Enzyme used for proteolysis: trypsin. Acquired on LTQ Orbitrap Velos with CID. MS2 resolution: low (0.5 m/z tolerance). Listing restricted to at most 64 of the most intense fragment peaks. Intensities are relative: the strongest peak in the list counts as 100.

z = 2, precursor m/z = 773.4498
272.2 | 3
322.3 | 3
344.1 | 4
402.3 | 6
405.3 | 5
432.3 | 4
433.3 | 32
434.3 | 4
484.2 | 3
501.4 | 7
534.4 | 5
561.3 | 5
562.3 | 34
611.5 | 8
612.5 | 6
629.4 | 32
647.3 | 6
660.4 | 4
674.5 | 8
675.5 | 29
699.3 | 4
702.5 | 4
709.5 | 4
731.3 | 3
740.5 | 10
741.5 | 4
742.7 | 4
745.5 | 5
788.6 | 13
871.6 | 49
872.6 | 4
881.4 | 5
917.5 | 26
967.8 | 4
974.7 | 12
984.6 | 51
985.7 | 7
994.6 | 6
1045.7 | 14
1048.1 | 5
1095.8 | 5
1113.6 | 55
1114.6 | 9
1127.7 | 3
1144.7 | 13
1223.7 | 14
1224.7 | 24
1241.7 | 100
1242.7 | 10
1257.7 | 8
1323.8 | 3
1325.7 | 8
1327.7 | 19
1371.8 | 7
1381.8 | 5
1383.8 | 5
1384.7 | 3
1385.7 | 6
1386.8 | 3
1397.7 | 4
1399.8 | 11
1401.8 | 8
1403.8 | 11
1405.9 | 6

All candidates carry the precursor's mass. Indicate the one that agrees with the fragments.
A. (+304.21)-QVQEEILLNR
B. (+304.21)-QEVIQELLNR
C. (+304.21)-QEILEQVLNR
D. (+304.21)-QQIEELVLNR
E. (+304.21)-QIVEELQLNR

Answer: C
Series b and y, matched ions: 7 for A, 9 for B, 15 for C, 12 for D and 7 for E.

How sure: near certain, 99%
Peak assignments: 1113.6 y(9), 984.6 y(8), 871.6 y(7), 562.3 b(2), 433.3 b(1), 629.4 y(5), 675.5 b(3), 917.5 b(5), 1045.7 b(6), 1144.7 b(7), 788.6 b(4), 740.5 y(6)-H2O, 1114.6 y(9) isotope, 1257.7 b(8), 985.7 y(8) isotope, 1371.8 b(9), 501.4 y(4), 402.3 y(3), 1095.8 y(9)-H2O, 534.4 a(2), 405.3 a(1), 872.6 y(7) isotope, 434.3 b(1) isotope, 272.2 y(2)-NH3, 1127.7 b(7)-NH3